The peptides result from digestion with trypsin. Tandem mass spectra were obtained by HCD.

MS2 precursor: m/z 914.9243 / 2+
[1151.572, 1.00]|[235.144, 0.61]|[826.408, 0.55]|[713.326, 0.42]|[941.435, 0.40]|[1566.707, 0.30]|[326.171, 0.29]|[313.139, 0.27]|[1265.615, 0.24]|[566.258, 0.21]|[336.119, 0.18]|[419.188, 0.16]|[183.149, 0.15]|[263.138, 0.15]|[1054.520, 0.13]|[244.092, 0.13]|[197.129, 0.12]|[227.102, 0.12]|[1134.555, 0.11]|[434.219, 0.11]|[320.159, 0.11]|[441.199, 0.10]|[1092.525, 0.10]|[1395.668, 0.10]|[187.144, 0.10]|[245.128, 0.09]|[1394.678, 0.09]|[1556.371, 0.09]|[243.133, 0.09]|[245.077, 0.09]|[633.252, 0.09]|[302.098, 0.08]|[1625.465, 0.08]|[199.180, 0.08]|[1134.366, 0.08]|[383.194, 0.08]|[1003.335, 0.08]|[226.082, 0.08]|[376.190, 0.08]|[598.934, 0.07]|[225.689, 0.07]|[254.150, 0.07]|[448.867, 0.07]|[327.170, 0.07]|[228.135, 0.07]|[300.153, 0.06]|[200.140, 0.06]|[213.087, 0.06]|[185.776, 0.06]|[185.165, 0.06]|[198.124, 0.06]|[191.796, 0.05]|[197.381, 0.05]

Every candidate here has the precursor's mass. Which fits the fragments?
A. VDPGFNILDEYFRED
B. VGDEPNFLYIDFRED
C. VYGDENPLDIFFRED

C.

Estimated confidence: very high, 99%
Peak identities: internal EN-18 (226.082), a2 (235.144), internal EN (244.092), y2-18 (245.077), b2-18 (245.128), b2 (263.138), internal GDE (302.098), b3 (320.159), internal PLD (326.171), internal YGD (336.119), y3 (419.188), y4 (566.258), y5 (713.326), y6 (826.408), y7 (941.435), y8 (1054.520), y9-17 (1134.555), y9 (1151.572), y10 (1265.615), y13 (1566.707)